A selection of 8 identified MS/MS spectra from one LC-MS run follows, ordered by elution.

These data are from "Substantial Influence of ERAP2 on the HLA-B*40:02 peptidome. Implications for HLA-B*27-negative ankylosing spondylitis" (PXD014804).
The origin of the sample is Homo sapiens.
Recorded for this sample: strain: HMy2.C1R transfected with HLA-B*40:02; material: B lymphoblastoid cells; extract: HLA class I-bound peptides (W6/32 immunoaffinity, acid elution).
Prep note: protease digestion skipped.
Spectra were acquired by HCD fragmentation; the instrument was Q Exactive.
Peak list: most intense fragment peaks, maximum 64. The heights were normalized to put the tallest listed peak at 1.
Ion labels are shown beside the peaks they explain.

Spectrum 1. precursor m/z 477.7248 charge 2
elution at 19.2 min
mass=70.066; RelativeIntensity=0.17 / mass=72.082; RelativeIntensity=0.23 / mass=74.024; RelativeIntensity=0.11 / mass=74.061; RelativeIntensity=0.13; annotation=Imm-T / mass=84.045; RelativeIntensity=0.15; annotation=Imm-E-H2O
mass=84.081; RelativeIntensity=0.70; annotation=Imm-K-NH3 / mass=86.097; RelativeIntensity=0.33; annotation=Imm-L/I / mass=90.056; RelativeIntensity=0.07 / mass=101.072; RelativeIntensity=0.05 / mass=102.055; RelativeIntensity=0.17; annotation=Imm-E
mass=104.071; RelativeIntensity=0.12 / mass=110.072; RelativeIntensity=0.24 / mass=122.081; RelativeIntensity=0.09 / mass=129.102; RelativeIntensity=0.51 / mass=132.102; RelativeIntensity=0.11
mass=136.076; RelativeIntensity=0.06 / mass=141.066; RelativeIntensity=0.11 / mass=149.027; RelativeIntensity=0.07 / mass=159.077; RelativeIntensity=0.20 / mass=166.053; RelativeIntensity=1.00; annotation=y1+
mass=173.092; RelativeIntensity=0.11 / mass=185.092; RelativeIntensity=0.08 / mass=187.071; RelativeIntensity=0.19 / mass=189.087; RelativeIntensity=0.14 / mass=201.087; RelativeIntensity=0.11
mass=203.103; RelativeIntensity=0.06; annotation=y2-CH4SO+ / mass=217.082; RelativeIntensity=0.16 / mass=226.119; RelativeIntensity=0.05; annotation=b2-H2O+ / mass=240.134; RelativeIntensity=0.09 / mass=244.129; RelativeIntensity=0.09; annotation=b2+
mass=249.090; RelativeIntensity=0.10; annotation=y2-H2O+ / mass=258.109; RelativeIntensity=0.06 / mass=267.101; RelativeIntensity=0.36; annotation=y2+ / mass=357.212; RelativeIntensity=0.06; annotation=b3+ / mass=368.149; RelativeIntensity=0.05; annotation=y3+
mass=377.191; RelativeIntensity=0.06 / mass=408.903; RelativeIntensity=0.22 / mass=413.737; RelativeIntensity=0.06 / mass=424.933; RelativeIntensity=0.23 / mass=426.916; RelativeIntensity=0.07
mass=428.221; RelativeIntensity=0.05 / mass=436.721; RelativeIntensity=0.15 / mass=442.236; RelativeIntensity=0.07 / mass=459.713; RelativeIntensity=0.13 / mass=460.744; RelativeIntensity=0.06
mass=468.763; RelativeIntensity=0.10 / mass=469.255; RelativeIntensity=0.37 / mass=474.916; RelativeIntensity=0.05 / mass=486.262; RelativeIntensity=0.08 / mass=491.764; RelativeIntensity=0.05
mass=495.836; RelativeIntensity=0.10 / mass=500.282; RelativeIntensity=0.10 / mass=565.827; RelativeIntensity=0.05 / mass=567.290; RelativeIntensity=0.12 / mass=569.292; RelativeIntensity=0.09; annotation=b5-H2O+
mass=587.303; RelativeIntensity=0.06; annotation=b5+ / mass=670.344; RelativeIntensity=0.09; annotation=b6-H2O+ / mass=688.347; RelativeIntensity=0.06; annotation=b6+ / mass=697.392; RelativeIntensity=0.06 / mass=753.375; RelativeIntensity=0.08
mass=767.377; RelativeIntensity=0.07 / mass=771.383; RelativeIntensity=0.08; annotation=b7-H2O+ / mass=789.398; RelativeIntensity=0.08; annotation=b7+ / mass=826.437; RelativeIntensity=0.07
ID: KDIETTTM(+15.99)
Match probability: 99%
Matched intensity: 41%
Observed mass: 953.435 Da

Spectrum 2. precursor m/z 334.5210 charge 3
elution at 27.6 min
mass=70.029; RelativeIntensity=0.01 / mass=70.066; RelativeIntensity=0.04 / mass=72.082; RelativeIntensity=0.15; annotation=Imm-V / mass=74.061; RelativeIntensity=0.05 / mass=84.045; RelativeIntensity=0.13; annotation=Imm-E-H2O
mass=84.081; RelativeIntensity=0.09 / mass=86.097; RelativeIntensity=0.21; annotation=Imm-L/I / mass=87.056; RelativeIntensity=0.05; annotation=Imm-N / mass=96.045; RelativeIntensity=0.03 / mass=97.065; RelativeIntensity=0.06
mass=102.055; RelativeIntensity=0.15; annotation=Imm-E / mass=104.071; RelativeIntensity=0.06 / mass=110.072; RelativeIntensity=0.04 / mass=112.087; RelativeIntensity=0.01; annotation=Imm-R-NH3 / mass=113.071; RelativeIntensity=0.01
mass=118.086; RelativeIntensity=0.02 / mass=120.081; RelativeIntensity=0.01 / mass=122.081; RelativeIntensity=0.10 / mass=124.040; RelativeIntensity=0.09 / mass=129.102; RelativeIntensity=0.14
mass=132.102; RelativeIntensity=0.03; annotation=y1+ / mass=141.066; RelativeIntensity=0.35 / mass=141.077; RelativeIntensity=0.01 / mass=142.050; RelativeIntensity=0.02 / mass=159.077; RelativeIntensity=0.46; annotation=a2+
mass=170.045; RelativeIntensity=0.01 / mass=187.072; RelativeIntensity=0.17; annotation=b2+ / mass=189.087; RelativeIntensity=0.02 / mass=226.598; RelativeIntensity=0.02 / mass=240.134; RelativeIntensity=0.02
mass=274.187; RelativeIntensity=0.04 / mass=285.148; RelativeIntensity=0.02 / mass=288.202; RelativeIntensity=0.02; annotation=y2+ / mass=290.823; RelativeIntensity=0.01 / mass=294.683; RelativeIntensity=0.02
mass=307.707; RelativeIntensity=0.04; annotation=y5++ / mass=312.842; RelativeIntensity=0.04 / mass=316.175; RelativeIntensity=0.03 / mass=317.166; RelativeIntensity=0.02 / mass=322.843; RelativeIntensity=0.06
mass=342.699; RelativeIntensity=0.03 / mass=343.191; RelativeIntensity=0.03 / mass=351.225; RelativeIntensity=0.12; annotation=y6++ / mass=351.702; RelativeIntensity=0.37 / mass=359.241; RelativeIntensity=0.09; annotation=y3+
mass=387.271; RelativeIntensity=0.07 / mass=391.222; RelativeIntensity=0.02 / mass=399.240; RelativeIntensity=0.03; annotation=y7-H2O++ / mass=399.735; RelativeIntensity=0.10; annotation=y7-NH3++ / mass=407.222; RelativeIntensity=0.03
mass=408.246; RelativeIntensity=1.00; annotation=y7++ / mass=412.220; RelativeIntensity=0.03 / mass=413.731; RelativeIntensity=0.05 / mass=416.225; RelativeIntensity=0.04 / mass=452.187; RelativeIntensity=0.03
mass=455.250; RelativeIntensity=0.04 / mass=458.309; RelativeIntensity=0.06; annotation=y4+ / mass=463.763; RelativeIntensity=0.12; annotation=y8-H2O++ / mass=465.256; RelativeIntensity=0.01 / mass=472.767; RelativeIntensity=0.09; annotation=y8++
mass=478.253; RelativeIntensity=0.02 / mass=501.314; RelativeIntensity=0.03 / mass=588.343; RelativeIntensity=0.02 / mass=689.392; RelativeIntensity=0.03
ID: GENSRVARL
Match probability: 99%
Matched intensity: 57%
Observed mass: 1000.541 Da

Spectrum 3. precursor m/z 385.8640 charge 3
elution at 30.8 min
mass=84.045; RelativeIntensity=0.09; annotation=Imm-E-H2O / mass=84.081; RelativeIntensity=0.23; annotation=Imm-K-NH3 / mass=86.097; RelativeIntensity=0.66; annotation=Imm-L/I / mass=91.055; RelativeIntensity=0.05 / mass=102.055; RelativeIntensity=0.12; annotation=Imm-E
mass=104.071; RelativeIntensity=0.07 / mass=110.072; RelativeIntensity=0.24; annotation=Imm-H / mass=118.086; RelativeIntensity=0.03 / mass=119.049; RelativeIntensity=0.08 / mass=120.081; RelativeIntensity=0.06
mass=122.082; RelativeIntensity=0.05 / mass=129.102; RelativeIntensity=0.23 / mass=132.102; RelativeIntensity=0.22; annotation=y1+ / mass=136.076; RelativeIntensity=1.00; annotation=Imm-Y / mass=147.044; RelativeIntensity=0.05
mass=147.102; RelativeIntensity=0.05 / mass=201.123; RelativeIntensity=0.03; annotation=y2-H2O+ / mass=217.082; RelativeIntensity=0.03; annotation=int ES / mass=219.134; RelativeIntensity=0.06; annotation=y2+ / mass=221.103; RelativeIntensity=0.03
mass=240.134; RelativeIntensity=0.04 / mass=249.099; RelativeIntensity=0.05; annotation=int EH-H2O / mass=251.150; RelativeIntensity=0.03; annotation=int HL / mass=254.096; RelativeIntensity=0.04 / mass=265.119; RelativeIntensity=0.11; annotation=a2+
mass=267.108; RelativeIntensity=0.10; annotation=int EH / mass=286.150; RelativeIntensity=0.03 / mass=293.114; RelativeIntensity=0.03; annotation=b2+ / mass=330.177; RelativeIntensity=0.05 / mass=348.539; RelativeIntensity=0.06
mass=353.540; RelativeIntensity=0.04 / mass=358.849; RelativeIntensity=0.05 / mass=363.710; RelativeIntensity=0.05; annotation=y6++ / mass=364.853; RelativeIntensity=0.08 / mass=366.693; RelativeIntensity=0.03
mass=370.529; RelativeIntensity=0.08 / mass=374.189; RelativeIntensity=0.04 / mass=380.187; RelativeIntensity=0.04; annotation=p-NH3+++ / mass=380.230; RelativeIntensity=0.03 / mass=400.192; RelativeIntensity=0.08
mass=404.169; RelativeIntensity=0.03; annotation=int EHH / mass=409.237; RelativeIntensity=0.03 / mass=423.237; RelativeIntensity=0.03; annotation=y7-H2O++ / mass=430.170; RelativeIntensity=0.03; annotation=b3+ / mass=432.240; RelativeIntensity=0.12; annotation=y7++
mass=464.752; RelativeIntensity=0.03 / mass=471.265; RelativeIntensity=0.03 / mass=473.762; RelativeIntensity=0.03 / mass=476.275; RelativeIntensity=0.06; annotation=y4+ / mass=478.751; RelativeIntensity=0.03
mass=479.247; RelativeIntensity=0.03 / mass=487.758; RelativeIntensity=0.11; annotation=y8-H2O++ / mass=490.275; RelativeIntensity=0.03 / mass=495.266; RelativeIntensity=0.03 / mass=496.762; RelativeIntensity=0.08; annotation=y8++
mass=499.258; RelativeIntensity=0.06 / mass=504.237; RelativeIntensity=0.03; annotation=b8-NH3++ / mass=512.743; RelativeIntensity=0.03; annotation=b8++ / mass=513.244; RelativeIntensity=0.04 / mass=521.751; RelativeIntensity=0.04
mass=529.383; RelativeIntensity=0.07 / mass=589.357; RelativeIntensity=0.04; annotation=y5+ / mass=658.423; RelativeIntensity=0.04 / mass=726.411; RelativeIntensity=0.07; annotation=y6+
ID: YEHHLKESL
Match probability: 99%
Matched intensity: 67%
Observed mass: 1154.570 Da

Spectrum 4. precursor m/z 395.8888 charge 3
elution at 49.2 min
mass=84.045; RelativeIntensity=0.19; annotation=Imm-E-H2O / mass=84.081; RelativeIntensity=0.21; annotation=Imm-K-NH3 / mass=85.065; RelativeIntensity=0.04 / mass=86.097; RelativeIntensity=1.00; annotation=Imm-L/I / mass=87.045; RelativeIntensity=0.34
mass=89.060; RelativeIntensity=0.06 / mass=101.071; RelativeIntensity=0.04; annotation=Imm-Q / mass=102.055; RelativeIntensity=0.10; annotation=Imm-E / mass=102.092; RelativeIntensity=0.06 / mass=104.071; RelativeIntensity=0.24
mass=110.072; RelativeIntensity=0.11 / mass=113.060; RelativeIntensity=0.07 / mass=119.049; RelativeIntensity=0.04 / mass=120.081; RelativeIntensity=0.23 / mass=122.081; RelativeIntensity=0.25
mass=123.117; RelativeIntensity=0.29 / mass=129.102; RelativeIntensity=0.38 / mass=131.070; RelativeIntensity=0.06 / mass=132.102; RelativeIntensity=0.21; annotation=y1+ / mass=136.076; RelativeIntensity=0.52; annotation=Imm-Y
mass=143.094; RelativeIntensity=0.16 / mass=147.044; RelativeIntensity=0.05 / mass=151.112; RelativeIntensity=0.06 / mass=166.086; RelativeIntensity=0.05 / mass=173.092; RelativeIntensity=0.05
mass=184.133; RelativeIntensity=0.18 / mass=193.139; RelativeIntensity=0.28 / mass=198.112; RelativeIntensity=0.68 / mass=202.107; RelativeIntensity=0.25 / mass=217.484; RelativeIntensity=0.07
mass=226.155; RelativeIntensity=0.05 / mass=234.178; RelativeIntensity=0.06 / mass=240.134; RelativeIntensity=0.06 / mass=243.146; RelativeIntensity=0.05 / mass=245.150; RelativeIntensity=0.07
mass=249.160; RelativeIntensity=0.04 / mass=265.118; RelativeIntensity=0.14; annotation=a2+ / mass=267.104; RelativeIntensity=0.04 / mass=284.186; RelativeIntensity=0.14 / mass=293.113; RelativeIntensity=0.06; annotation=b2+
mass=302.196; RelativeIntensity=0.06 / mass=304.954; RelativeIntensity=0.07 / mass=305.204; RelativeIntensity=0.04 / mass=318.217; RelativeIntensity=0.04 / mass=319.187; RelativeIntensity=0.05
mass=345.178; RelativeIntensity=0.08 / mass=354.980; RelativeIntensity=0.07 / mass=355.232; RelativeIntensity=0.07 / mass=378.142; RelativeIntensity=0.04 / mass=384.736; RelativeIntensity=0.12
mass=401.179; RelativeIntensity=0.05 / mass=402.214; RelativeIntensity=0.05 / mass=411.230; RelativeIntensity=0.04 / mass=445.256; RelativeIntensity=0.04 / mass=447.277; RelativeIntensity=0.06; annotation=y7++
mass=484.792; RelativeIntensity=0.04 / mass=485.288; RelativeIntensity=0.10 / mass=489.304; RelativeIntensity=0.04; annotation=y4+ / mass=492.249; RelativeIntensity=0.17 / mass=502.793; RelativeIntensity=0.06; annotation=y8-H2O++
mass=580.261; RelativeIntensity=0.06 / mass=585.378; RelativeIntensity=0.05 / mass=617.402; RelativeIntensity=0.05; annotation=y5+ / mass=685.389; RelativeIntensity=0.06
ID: YEYLKTQKL
Match probability: 99%
Matched intensity: 32%
Observed mass: 1184.645 Da

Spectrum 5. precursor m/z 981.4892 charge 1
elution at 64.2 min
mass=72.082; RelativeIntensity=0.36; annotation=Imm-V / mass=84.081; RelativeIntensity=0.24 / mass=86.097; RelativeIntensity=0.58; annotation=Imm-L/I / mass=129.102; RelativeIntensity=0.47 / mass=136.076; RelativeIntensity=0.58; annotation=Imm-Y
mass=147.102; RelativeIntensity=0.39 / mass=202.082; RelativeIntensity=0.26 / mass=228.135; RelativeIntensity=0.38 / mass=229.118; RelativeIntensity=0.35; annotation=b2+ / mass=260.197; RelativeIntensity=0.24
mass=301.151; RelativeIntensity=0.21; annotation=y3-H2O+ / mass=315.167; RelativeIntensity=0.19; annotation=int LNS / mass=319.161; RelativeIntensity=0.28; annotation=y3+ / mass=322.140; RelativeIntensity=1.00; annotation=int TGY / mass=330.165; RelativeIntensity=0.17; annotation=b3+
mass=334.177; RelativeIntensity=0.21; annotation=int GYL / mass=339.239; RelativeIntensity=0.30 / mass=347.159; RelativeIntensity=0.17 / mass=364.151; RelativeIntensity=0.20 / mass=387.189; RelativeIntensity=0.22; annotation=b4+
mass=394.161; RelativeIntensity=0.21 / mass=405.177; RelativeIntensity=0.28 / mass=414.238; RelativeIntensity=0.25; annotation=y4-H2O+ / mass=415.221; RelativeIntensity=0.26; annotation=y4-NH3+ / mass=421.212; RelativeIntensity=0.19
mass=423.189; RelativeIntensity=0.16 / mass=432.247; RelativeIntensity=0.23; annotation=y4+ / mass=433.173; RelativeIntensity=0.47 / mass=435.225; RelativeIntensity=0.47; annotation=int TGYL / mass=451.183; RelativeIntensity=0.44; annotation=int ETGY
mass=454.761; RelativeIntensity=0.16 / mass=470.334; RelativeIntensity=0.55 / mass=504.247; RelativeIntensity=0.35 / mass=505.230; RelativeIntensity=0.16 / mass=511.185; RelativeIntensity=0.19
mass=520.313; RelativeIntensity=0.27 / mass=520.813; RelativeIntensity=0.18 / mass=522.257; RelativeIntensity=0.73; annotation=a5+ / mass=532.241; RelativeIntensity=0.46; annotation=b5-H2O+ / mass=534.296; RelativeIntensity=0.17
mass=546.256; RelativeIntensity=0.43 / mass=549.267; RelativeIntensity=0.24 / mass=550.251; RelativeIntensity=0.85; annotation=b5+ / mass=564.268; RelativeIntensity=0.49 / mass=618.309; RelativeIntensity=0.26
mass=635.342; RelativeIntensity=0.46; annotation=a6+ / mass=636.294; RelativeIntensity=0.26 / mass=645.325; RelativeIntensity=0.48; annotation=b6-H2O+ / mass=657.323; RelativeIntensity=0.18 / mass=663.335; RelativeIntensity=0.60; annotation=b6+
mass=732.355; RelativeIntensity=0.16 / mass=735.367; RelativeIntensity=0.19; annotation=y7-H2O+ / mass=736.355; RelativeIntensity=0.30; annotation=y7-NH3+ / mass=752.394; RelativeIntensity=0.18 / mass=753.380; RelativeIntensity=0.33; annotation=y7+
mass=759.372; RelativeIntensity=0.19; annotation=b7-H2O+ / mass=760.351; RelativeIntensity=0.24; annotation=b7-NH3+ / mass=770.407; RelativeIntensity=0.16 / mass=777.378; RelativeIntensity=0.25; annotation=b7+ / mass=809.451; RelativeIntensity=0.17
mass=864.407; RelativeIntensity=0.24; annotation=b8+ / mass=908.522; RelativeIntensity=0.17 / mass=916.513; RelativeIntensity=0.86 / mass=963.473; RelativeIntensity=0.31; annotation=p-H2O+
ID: VETGYLNSV
Match probability: 99%
Matched intensity: 54%
Observed mass: 980.482 Da

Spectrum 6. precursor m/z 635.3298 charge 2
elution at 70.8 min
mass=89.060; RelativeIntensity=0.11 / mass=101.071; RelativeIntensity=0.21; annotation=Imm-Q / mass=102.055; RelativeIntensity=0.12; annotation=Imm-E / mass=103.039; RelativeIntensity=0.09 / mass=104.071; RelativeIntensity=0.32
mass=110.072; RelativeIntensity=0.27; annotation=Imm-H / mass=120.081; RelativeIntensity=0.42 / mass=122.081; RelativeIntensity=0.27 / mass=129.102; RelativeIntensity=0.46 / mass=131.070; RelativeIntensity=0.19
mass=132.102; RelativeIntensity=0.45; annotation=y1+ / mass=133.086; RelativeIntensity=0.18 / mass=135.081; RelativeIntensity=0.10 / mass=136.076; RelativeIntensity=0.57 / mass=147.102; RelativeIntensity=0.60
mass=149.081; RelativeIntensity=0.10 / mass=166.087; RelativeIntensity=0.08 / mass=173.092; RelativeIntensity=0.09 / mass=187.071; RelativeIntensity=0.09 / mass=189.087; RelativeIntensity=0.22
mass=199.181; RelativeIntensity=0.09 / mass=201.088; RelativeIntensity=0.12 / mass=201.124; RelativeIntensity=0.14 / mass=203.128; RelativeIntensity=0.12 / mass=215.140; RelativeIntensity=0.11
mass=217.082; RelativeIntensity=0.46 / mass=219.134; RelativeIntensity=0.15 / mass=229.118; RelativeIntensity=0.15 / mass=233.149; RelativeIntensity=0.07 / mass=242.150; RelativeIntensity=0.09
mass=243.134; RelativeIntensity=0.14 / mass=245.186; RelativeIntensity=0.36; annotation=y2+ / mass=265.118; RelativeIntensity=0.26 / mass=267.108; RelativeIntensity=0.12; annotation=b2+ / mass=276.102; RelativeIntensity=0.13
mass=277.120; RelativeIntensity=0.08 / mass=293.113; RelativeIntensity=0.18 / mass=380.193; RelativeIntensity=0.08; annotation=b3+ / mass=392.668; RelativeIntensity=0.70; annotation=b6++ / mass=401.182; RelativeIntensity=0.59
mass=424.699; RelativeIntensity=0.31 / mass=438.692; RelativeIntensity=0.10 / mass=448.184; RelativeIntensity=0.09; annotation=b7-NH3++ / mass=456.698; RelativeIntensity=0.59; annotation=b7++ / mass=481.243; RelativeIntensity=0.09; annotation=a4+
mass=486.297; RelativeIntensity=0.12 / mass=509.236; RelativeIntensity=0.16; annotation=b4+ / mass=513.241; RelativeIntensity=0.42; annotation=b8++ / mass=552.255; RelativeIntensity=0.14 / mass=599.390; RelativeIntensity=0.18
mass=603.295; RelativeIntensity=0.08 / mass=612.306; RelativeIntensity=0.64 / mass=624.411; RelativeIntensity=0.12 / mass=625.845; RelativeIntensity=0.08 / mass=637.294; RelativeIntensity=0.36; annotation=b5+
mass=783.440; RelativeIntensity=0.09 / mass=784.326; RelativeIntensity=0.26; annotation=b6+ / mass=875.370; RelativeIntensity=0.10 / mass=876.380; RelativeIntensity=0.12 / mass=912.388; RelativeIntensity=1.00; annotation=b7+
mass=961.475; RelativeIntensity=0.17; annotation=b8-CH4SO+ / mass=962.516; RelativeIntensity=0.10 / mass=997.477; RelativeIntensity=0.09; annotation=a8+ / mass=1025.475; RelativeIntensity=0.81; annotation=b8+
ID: HELEQM(+15.99)QLIL
Match probability: 99%
Matched intensity: 42%
Observed mass: 1268.645 Da

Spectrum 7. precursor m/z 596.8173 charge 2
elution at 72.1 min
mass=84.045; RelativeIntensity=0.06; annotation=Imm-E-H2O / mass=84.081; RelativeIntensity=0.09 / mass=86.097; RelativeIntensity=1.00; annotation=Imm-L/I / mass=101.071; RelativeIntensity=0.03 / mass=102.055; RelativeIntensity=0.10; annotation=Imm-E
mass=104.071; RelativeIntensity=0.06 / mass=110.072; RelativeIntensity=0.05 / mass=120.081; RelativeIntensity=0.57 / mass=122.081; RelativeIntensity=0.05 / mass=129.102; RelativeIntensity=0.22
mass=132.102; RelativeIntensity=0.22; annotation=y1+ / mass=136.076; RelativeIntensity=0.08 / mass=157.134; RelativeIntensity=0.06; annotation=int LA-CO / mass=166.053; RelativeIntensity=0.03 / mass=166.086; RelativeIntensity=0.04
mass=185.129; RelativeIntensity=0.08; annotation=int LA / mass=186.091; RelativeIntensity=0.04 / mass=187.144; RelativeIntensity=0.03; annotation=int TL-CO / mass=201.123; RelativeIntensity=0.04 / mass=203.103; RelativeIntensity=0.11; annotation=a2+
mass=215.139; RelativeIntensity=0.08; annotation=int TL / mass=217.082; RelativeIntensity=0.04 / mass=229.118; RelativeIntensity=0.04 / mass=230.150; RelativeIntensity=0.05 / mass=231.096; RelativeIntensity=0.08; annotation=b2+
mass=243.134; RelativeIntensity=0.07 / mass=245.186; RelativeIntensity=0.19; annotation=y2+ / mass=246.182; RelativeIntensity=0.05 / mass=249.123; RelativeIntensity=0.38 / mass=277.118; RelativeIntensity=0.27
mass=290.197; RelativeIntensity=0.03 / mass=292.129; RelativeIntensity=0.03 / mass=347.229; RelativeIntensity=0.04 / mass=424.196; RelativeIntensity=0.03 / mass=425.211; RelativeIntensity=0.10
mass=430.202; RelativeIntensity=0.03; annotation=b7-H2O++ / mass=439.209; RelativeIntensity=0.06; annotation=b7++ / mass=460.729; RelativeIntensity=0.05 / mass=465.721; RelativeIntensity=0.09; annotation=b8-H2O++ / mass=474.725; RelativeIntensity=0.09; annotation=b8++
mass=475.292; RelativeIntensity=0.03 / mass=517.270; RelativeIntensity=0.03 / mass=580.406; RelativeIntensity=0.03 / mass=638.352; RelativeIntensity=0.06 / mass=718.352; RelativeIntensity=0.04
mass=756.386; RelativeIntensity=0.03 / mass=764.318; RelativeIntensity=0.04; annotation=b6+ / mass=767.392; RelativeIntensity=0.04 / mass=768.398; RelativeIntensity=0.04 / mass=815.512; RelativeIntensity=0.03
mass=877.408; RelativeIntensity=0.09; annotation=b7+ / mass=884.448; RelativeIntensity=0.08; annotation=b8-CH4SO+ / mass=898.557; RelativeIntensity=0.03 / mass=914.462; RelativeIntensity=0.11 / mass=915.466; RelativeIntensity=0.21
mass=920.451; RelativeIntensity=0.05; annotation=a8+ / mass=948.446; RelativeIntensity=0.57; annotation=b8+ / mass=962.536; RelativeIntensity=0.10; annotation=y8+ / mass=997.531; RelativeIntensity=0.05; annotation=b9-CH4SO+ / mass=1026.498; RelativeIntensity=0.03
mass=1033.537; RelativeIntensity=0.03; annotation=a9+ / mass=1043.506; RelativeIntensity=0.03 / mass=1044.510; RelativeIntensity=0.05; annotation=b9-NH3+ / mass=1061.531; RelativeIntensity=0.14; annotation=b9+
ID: TEM(+15.99)ERTLALL
Match probability: 99%
Matched intensity: 52%
Observed mass: 1191.620 Da
Apparently also in the isolation window: FEFEYQTKV, charge 2, m/z 595.79; its peaks: y2+ 246.18, b2+ 277.12, y3+ 347.23, y4+ 475.29, y5+ 638.35, y6+ 767.39, y7+ 914.46, y8+ 1043.51

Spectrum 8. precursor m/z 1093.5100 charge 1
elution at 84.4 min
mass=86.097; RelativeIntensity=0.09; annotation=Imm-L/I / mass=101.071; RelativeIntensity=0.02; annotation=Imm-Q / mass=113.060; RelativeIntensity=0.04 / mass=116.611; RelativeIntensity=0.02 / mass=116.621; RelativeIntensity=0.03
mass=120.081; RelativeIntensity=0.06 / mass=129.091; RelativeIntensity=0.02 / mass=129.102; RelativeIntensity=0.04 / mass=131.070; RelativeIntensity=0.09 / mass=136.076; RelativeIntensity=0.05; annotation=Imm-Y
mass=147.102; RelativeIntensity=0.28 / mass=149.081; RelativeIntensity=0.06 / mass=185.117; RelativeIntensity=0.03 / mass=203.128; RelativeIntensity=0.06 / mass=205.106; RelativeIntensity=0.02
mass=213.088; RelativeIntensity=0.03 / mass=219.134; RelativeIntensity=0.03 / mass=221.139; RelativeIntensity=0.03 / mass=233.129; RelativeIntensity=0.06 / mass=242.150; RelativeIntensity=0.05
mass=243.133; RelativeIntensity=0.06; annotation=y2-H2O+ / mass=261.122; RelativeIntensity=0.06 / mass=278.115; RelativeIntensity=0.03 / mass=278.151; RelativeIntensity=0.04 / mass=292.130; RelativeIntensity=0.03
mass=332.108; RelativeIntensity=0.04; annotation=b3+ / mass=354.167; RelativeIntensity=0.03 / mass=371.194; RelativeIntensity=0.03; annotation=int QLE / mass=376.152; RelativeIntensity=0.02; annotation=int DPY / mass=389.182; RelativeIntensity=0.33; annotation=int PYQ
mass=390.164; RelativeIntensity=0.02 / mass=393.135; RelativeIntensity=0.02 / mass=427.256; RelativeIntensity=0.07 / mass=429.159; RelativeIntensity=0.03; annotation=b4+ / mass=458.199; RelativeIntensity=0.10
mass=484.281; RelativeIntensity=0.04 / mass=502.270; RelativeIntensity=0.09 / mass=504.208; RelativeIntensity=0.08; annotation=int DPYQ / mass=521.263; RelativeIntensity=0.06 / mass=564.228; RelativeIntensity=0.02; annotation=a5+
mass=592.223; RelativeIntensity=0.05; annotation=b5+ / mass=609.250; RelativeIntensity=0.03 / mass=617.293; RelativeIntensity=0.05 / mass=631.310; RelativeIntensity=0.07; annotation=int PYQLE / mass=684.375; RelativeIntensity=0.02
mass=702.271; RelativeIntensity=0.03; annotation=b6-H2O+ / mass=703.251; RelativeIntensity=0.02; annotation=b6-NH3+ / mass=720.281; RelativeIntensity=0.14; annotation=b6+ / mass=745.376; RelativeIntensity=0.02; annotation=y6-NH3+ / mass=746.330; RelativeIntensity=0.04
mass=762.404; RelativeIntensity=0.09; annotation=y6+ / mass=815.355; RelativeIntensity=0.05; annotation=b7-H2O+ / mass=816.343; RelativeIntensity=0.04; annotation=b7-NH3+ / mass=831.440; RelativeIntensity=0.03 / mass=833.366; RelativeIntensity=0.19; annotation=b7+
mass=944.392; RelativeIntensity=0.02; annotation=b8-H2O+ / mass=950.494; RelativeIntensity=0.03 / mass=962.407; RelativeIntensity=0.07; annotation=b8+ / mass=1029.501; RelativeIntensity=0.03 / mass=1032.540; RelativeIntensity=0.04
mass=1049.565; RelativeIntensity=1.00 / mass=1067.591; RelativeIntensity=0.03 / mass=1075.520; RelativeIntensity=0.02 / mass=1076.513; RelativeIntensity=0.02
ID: SEDPYQLEL
Match probability: 99%
Matched intensity: 35%
Observed mass: 1092.503 Da